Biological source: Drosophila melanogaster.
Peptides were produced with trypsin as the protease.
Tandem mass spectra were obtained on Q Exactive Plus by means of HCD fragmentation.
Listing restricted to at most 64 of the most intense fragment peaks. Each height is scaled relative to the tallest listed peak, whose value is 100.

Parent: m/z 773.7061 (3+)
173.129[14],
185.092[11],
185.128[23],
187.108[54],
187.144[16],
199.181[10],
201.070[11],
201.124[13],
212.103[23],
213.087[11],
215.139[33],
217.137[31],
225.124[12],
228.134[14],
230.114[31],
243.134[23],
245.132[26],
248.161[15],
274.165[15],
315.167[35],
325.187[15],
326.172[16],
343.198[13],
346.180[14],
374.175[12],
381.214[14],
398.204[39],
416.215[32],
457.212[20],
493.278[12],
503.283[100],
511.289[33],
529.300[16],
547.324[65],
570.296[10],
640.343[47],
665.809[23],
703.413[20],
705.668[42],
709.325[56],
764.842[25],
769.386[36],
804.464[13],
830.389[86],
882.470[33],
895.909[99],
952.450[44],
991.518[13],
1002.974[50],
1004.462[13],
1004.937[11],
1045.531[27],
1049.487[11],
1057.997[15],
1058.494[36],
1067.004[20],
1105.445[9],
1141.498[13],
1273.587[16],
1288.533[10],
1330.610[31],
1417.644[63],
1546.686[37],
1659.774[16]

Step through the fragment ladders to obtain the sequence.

For the precursor at m/z 773.7061 in charge state 3+, the neutral mass is 2318.096 Da.

y series (read from the C-terminus; start 19.018, water plus a proton):
y2 248.161: +229.143 = a mass that would fit K + T
y? 503.283: +255.122 = residues not identified by this step
y? 640.343: +137.060 = H
y? 769.386: +129.043 = E
y? 882.470: +113.084 = L/I
y? 1045.531: +163.061 = Y
y? 1273.587: +228.056 = C(+125.05)
y? 1330.610: +57.023 = G
y? 1417.644: +87.034 = S
y? 1546.686: +129.042 = E
y? 1659.774: +113.088 = L/I
Spacing between the final y ion and MH+: 659.33 = residues not identified by this step

b series | from N-terminus | start H+ (1.007):
b2 187.108: +186.101 = a mass that would fit S + V
b3 315.167: +128.059 = Q
b4 416.215: +101.048 = T
b5 529.300: +113.085 = L/I

The complement of y 1659.774 lies 131.04 from b 529.300: M

What the steps support is [186.101 Da]QTLMLESGC[Nethylmaleimide]YLEH[255.122 Da][229.143 Da]; they leave the rest open. Any L could be I.

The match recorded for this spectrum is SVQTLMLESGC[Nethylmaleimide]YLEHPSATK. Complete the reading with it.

186.101: SV, 186.100 by calculation
255.122: PSA, 255.122 by calculation
229.143: TK, 229.143 by calculation
The whole peptide comes to 2318.092 Da, against 2318.096 measured.

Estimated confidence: 99%
Assignments:
m/z 185.092: int(PS)
m/z 187.108: b2
m/z 187.144: int(TL-CO)
m/z 212.103: int(QT-H2O)
m/z 215.139: int(TL)
m/z 217.137: int(LM-CO)
m/z 225.124: int(LE-H2O)
m/z 228.134: int(VQ)
m/z 230.114: int(QT)
m/z 243.134: int(LE)
m/z 245.132: int(LM)
m/z 248.161: y2
m/z 315.167: b3
m/z 325.187: int(QTL-H2O)
m/z 343.198: int(QTL)
m/z 346.180: int(TLM)
m/z 374.175: int(MLE)
m/z 398.204: b4-H2O
m/z 416.215: b4
m/z 503.283: y5
m/z 511.289: b5-H2O
m/z 529.300: b5
m/z 640.343: y6
m/z 665.809: y11++
m/z 709.325: y12++
m/z 764.842: y13-H2O++
m/z 769.386: y7
m/z 830.389: y14++
m/z 882.470: y8
m/z 895.909: y15++
m/z 952.450: y16++
m/z 1002.974: y17++
m/z 1045.531: y9
m/z 1057.997: y18-H2O++
m/z 1058.494: y18-NH3++
m/z 1067.004: y18++
m/z 1273.587: y10
m/z 1330.610: y11
m/z 1417.644: y12
m/z 1546.686: y13
m/z 1659.774: y14